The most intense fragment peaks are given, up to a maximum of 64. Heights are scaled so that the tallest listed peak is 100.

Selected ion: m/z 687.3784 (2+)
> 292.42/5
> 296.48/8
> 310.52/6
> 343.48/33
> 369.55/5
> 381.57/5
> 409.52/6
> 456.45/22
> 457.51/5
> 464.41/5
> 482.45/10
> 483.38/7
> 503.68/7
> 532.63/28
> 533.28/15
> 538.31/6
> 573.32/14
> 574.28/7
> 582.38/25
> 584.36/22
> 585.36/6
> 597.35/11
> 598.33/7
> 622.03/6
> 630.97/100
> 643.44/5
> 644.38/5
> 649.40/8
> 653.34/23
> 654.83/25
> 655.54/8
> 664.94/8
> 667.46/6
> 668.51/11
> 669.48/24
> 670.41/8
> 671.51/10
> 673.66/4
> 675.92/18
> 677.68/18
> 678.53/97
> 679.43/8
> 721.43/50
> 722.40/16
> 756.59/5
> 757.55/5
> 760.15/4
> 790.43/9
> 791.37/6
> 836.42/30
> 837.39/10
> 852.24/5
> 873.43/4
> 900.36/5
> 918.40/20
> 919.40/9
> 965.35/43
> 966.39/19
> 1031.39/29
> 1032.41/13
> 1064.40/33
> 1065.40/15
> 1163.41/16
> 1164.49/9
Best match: LPVVEDHQLPAR
Probability: 0.99
Modified residues: none; Source protein: 28S ribosomal protein S36, mitochondrial (BEMITA_LOCUS10432, A0A9P0AHB2); Position in protein: 57-68; Protein's organism: Bemisia tabaci
Peak identities: 343.48: y3+; 456.45: y4+; 457.51: y4+ isotope; 538.31: b5+; 582.38: y10++; 584.36: y5+; 585.36: y5+ isotope; 630.97: y11++; 653.34: b6+; 678.53: parent-H2O++; 721.43: y6+; 722.40: y6+ isotope; 790.43: b7+; 791.37: b7+ isotope; 836.42: y7+; 837.39: y7+ isotope; 900.36: b8-H2O+; 918.40: b8+; 919.40: b8+ isotope; 965.35: y8+; 966.39: y8+ isotope; 1031.39: b9+; 1032.41: b9+ isotope; 1064.40: y9+; 1065.40: y9+ isotope; 1163.41: y10+; 1164.49: y10+ isotope

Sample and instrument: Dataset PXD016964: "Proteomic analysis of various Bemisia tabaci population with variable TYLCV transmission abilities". Origin (species): Bemisia tabaci. The digesting enzyme was trypsin. Instrument: LTQ Orbitrap Velos. The fragment scans are low resolution (about ±0.5 m/z).